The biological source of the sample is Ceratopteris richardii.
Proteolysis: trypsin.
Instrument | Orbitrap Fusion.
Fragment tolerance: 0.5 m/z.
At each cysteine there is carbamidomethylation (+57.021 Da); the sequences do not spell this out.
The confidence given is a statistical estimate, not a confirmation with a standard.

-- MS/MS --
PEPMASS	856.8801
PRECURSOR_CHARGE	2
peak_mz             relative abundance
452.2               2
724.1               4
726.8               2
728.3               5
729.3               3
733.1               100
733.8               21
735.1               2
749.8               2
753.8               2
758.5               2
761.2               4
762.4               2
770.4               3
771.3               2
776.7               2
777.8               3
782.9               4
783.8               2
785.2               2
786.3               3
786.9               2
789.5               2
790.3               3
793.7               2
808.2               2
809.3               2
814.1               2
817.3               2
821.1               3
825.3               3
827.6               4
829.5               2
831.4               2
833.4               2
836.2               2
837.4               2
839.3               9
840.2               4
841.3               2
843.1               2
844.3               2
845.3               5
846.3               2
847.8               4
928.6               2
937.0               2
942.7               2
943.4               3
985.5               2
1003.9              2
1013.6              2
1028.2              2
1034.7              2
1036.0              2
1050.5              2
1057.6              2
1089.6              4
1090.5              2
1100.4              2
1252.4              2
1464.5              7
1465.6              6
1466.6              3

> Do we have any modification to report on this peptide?
Yes, it carries oxidation on M12.

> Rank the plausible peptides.
TFPDYFDVFESM(+15.99)AK (confidence 99%)

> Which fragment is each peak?
* 452.2 = y4
* 728.3 = y6
* 1089.6 = y9
* 1464.5 = y12
* 733.1 = y12^2
* 809.3 = y7-H2O
* 729.3 = y6 13C
* 1090.5 = y9 13C
* 1465.6 = y12 13C

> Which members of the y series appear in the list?
y4, y6, y9 and y12.

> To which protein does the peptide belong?
3-phosphoshikimate 1-carboxyvinyltransferase (KP509_01G111800, A0A8T2VGE4), residues 507 to 520.

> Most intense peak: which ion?
The peak at m/z 733.1 is the ion y12^2, which here means the last 12 residues (PDYFDVFESMAK), charge 2+.

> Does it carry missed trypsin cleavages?
The peptide contains none.